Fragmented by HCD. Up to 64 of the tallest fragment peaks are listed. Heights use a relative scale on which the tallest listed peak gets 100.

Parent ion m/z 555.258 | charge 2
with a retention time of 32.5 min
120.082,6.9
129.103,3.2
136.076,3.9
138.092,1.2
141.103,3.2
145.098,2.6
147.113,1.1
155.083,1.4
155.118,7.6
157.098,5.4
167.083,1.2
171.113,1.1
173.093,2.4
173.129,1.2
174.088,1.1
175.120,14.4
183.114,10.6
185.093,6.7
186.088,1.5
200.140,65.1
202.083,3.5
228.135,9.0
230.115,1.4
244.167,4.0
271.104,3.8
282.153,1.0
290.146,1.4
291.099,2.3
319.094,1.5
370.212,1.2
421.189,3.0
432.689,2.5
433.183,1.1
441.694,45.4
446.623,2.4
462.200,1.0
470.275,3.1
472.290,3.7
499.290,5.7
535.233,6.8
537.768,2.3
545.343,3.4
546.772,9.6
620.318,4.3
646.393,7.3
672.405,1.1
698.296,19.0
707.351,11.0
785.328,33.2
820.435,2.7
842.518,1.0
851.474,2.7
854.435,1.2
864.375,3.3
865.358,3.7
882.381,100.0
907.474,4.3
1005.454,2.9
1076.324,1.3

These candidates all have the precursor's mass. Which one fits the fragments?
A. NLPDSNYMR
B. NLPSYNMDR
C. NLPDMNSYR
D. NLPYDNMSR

Choice B (NLPSYNMDR). Matched b and y fragment ions: 5 for A, 9 for B, 5 for C and 5 for D.

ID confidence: very high
Marked peaks: imm(Y) (136.076); internal-PS-CO (157.098); internal-PS-H2O (167.083); y1 (175.120); internal-PS (185.093); a2 (200.140); b2 (228.135); y2 (290.146); y3 (421.189); y7-H2O^2 (432.689); y7-NH3^2 (433.183); y7^2 (441.694); internal-PSYN (462.200); y4 (535.233); y5 (698.296); y6 (785.328); y7-H2O (864.375); y7-NH3 (865.358); y7 (882.381)